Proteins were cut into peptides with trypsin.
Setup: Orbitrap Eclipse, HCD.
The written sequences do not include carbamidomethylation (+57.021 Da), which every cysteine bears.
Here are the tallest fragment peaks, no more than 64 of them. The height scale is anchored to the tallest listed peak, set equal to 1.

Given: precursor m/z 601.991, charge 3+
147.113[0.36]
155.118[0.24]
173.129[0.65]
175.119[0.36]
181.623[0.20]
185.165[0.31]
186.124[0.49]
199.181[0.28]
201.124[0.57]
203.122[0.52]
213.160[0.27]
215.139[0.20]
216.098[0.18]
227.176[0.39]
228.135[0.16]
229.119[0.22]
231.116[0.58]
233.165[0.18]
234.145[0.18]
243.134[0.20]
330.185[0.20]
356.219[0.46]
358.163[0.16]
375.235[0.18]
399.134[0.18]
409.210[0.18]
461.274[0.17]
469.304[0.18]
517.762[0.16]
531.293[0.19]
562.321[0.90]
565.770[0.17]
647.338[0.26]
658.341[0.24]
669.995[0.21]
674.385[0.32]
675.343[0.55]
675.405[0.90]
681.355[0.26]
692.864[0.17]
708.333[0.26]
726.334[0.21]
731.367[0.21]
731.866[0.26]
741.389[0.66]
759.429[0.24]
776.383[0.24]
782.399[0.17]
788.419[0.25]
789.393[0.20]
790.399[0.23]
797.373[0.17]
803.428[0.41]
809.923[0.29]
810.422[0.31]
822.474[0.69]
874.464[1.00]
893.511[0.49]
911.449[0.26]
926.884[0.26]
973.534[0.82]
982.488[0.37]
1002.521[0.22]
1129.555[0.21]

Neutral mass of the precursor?
Using (m/z − 1.00728) × 3, the mass is 1802.951 Da.

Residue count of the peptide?
17 amino acid residues.

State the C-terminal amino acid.
The residue is lysine (K).

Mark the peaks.
mz,ion
147.113,y1
234.145,y2
461.274,y4
562.321,y5
675.405,y6
822.474,y7
893.511,y8
809.923,y15^2
186.124,b2
681.355,b7
782.399,b8
911.449,b9
982.488,b10
1129.555,b11
409.210,internal PPDV
810.422,y15^2 13C

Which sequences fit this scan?
GKPPDVSTEAFLTNLSK
Probability: 0.99

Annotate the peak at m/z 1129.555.
m/z 1129.555, ion b11, the first 11 residues (GKPPDVSTEAF), charge 1+.

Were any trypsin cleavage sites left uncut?
No missed sites.

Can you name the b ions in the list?
b2, b7, b8, b9, b10 and b11.